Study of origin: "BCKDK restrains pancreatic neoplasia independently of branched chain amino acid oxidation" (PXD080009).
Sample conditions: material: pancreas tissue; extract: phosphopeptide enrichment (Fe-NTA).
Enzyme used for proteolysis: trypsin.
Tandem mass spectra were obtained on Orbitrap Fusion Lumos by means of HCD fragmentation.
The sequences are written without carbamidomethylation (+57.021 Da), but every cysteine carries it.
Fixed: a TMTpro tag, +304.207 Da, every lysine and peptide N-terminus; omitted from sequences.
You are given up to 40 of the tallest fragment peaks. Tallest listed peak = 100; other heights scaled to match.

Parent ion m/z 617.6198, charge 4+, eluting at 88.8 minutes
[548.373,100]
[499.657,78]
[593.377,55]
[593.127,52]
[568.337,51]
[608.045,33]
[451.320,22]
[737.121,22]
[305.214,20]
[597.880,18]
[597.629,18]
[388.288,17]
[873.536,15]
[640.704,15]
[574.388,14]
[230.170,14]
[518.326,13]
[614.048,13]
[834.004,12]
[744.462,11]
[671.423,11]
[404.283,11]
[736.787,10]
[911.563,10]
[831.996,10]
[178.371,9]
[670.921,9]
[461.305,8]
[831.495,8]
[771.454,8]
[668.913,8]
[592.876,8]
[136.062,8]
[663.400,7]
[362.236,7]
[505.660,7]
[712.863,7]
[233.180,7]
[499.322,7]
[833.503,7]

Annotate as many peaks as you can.
451.320 is y1, 548.373 is y2, 663.400 is y3, 873.536 is y5, 404.283 is b1, 461.305 is b2, 574.388 is b3, 640.704 is b12³⁺, 911.563 is b12-H3PO4²⁺, 593.127 is parent-H3PO4⁴⁺, 305.214 is whole tag, 593.377 is parent-H3PO4⁴⁺ isotope

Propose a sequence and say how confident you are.
VGLPARPKS(+79.97)PLDPK
Probability correct: 99%

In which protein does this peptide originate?
ZZ-type zinc finger-containing protein 3 (Zzz3, Q6KAQ7), residues 605 to 618.

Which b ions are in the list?
b1, b2, b3 and b12.

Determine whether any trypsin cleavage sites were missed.
Missed cleavage count: 1; located after K8.

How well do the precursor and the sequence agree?
That is an error of -1.8 ppm, since the calculated m/z is 617.6209.